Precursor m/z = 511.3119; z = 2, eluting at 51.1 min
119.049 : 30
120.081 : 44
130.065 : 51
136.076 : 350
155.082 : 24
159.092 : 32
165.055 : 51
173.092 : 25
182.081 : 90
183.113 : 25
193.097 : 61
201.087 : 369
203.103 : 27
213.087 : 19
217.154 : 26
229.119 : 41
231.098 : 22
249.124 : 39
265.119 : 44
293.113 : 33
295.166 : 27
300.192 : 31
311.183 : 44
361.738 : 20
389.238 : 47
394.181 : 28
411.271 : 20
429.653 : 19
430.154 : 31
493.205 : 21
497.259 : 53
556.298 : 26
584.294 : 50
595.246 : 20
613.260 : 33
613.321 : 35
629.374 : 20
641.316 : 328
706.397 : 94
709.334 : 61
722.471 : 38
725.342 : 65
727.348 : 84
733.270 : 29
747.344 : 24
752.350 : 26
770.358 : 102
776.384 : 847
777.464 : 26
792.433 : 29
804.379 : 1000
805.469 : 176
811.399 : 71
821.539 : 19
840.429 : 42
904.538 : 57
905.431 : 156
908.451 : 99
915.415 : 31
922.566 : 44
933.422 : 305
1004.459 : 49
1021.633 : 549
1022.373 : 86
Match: AEVHRLVVV
Assignment confidence: highly likely, 90%
Not ruled out: none
Calculated mass: 1020.6080 Da; Error: +1.2 ppm; Bond coverage: 5 of 8; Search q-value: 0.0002; Order not fixed by the main ion series: A1-E2, H4-L6
Fragment annotation:
a2 173.092
b2 201.087
y2 217.154
y6 2+ 361.738
y7 2+ 411.271
b6 706.397
y6 722.471
b7 805.469
y7 821.539
b8 904.538

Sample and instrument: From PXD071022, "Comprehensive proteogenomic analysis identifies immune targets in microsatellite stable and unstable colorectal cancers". Organism of origin: Homo sapiens. Sample conditions: material: primary tumor tissue (large intestine); clinical group: mucinous adenocarcinoma; extract: HLA class I peptides (W6/32 immunoprecipitation). No digest: the peptides were measured without adding a protease. Spectrometer: Orbitrap Ascend.